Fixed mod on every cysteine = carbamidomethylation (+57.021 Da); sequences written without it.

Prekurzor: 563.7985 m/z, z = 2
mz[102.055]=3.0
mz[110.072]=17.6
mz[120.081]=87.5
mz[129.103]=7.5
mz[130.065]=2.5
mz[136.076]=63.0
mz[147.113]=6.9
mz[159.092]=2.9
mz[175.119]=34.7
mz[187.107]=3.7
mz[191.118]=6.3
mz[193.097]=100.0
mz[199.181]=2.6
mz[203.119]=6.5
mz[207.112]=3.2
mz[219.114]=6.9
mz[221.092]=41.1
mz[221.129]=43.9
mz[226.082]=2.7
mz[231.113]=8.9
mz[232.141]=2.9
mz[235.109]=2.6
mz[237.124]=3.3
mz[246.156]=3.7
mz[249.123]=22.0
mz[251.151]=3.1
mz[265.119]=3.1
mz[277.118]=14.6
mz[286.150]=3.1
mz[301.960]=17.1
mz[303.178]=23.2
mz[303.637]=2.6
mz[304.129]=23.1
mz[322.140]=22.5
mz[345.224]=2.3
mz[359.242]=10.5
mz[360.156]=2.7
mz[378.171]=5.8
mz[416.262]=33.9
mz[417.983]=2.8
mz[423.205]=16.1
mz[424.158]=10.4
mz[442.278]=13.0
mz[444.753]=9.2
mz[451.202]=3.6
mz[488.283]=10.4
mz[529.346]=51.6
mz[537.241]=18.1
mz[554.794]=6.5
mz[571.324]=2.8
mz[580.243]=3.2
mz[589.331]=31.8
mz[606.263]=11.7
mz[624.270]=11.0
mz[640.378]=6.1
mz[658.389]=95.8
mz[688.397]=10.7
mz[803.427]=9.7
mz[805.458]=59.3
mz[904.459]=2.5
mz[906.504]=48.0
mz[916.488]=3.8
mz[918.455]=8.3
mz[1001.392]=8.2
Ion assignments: 102.055 is imm(E), 120.081 is imm(F), 136.076 is imm(Y), 175.119 is y1, 193.097 is a2, 221.092 is b2, 221.129 is internal-TF-28, 231.113 is internal-TF-18, 237.124 is internal-YT-28, 249.123 is internal-TF, 265.119 is internal-YT, 277.118 is internal-FE, 286.150 is y2-17, 303.178 is y2, 304.129 is b3-18, 322.140 is b3, 416.262 is y3, 444.753 is y7-18^2, 451.202 is b4-18, 529.346 is y4, 554.794 is p-18^2, 580.243 is b5-18, 640.378 is y5-18, 658.389 is y5, 805.458 is y6, 906.504 is y7
Proposed peptide: GYTFELIQR (firm)
PTMs: none | Calculated mass: 1125.5819 Da | Error: +0.5 ppm | Explained intensity: 73% | Precursor neutral mass: 1125.582 Da

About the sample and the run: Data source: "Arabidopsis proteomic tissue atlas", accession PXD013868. In terms of species, the sample is from Arabidopsis thaliana. The sample: strain: Columbia-0; genotype: wild type. Protease used: trypsin. These are HCD spectra acquired on Q Exactive HF.